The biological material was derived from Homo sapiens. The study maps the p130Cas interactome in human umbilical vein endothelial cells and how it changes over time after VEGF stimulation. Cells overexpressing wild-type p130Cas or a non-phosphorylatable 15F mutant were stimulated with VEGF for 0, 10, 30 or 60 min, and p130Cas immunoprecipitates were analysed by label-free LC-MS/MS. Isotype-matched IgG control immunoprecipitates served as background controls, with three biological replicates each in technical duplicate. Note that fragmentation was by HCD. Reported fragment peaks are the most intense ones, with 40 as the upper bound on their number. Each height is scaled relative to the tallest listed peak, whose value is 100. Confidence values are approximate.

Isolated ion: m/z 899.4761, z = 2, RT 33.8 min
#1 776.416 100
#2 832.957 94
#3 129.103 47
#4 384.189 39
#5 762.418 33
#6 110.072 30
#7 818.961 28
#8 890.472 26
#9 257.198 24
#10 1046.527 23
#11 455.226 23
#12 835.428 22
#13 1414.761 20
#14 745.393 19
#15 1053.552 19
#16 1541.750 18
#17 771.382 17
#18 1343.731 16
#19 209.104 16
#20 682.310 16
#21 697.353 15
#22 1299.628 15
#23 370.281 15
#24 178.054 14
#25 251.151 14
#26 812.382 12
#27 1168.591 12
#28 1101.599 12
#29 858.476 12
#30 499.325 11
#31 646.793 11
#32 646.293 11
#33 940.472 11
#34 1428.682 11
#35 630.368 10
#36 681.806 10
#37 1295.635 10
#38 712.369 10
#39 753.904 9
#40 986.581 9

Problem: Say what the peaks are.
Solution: y3+ +HID 384.189; y4+ +A 455.226; y6+ +LE 697.353; y7+ +D 812.382; y8+ +K 940.472; y9+ +L 1053.552; y10+ +D 1168.591; y11+ +M 1299.628; y12+ +E 1428.682; y13+ +L 1541.750; y13++ 771.382; y14++ +K 835.428; b2+ +KK 257.198; b3+ +L 370.281; b4+ +E 499.325; b5+ +M 630.368; b6+ +D 745.393; b7+ +L 858.476; b8+ +K 986.581; b9+ +D 1101.599; b11+ +LE 1343.731; b12+ +A 1414.761; b13++ +H 776.416; b14++ +I 832.957; prec-H2O++ 890.472; int(AH) 209.104; int(HI) 251.151; Imm-H 110.072

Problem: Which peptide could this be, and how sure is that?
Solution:
1. KKLEMDLKDLEAHID 99%

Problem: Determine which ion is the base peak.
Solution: It is b13++ at m/z 776.416: the first 13 residues (KKLEMDLKDLEAH), charge 2+.

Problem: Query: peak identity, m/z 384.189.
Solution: m/z 384.189 corresponds to y3+, i.e. the last 3 residues (HID), charge 1+.

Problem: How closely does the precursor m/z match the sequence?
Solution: The calculated m/z comes out at 899.4744, for an error of +1.9 ppm.